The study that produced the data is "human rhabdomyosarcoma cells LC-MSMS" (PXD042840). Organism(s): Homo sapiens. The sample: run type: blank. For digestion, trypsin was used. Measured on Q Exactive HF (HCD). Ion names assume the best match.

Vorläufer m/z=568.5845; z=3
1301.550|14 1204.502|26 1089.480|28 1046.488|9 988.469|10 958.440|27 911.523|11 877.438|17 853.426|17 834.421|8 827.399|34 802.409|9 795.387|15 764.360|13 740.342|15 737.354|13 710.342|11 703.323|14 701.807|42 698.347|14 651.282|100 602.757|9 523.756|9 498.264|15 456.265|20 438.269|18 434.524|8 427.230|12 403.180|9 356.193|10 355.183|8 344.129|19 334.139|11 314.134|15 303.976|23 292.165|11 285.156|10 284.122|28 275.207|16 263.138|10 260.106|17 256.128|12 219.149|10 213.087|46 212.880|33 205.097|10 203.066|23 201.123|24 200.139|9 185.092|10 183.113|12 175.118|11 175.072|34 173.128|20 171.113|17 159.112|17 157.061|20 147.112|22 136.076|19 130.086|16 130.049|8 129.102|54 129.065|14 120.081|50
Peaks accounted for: 651.282 [y10^2+]; 129.102 [y1-H2O]; 213.087 [internal-PD]; 701.807 [y11^2+]; 175.072 [a2]; 827.399 [y6]; 284.122 [b3-H2O]; 1089.480 [y8]; 958.440 [y7]; 1204.502 [y9]; 201.123 [internal-VT]; 203.066 [b2]; 147.112 [y1]; 173.128 [internal-VT-CO]; 344.129 [internal-PDM]; 136.076 [immonium Y]; 438.269 [y3]; 130.086 [y1-NH3]; 275.207 [y2]; 314.134 [internal-TPD]; 1301.550 [y10]; 698.347 [y5]; 183.113 [internal-VT-H2O]; 292.165 [internal-YK]; 185.092 [internal-PD-CO]; 285.156 [y4^2+]; 403.180 [b4]; 602.757 [y9^2+]
Top hit: N(deam)SVTPDMMEEMYKK, 98%
PTMs: deamidation on N1
Monoisotopic mass: 1702.7252 Da
Intensity explained: 58%
Backbone bonds with an ion: 12 of 13
Species: Homo sapiens
Precursor neutral mass: 1702.732 Da
Order not shown by the fragments: N1-S2